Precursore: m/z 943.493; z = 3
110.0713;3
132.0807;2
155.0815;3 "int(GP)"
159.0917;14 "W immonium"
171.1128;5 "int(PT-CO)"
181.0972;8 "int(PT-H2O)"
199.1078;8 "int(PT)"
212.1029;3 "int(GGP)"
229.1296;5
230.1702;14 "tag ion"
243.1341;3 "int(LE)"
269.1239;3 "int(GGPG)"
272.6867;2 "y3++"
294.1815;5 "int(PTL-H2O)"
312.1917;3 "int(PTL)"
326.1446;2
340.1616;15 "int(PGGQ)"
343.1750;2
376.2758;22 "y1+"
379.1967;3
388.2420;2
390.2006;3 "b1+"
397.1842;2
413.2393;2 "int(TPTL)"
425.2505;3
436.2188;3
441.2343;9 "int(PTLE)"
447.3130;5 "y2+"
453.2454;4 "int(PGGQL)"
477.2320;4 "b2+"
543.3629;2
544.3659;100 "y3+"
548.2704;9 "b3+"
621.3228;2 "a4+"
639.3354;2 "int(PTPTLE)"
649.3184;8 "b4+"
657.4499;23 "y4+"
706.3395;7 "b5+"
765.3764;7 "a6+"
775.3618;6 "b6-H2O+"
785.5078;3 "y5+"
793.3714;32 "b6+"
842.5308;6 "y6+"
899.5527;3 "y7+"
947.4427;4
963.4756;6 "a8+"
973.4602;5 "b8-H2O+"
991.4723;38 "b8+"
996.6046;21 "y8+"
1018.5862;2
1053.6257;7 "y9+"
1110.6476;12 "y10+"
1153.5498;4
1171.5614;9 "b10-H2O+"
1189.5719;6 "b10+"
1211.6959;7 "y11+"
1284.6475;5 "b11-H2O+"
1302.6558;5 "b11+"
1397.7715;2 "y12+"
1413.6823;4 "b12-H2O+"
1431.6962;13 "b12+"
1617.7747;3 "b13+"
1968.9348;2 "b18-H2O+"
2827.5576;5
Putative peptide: (tmt)-C(cam)SATGSPTPTLEWTGGPGGQLPAK(tmt)
Posterior probability: 99%
Intensity explained: 92%
Bond coverage: 21 of 23
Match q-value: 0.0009
Source protein: Basement membrane-specific heparan sulfate proteoglycan core protein (HSPG2, P98160)
Protein positions: 1887-1910
Protein's organism: Homo sapiens
Neutral mass: 2827.457 Da
Stretches of unproven order: P7-T8, P9-T10

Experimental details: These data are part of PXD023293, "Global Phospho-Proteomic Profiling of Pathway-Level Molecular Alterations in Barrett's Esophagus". The biological material was derived from Homo sapiens. The sample: material: esophageal biopsy; multiplexed: Barrett's esophagus, paired adjacent normal and non-Barrett's control biopsies. Protease used: trypsin. Spectra were acquired on Q Exactive HF-X. Charge deconvolution was applied to those fragments whose charge was readable.